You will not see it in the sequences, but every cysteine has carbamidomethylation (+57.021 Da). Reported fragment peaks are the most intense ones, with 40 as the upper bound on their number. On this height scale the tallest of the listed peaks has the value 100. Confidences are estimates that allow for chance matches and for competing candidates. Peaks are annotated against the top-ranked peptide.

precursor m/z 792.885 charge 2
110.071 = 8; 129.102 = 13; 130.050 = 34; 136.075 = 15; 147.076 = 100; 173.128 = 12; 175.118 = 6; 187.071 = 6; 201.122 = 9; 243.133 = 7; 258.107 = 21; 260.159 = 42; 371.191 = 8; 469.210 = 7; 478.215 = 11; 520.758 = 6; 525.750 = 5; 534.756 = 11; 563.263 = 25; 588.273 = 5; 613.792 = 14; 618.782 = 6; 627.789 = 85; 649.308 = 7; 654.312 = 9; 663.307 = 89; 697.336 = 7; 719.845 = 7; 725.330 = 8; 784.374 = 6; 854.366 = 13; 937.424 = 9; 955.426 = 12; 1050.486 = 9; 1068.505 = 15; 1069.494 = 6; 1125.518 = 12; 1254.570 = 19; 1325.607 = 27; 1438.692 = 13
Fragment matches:
imm H: 110.071
y1-NH3: 130.050
imm Y: 136.075
y1: 147.076
a2: 173.128
int(GE): 187.071
b2: 201.122
y2-NH3: 243.133
int(GEA): 258.107
y2: 260.159
int(LGEA): 371.191
b8-H2O 2+: 469.210
b8 2+: 478.215
b9-H2O 2+: 525.750
b9 2+: 534.756
b10 2+: 563.263
b5: 588.273
b11-H2O 2+: 618.782
b11 2+: 627.789
y11 2+: 649.308
b12 2+: 663.307
a6: 697.336
b13 2+: 719.845
b6: 725.330
prec-NH3 2+: 784.374
b7: 854.366
b8-H2O: 937.424
b8: 955.426
b9-H2O: 1050.486
b9: 1068.505
b10: 1125.518
b11: 1254.570
b12: 1325.607
b13: 1438.692
Best hit: SISHYHETLGEALQ [99%]
Elemental formula: C69H105N19O24 | Theoretical neutral mass: 1583.7580 Da | Intensity explained: 93% | Bonds covered: 11 of 13 | Protein's organism: Homo sapiens | Neutral mass: 1583.755 Da

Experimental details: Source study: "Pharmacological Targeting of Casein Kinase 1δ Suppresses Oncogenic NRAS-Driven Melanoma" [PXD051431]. The sample is from Homo sapiens. The study asks how oncogenic NRAS Q61 mutants are stabilised in melanoma and identifies CK1δ and the deubiquitinase USP46 as regulators. Tandem affinity purification coupled to mass spectrometry was used to find interactors of FLAG-S-tagged NRAS Q61R and USP46, compared with an empty vector control, in melanoma cells. Recorded for this sample: material: cells; treatment: bait: FLAG-S-USP46; extract: tandem affinity purification (anti-FLAG then S-protein). The protein sample was treated with trypsin for digestion. MS/MS on Q Exactive, fragmentation by HCD.